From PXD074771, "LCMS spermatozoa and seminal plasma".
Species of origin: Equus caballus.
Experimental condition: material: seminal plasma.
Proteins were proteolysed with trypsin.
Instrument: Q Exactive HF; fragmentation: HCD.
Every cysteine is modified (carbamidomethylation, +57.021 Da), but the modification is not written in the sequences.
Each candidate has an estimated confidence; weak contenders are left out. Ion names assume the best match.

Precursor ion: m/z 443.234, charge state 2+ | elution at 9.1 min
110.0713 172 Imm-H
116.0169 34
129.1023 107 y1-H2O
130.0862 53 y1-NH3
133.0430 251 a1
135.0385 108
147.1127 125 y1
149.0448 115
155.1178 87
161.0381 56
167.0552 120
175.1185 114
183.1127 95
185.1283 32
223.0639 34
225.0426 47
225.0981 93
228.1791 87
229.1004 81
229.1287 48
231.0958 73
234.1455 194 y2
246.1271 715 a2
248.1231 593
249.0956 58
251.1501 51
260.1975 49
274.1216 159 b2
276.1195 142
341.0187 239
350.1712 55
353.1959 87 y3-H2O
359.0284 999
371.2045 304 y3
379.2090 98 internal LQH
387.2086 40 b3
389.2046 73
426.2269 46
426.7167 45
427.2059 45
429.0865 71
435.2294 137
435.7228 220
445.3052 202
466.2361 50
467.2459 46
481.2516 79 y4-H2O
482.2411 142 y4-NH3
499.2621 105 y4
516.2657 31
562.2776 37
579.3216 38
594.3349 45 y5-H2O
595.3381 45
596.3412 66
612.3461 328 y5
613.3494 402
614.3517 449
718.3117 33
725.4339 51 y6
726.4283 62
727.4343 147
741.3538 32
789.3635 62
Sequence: CLLQHSK
How sure: confident
Mods: only the fixed ones; Chemical formula: C37H64N12O11S; Intensity explained: 35%; Backbone bonds with an ion: 6 of 6; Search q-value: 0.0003; Observed mass: 884.453 Da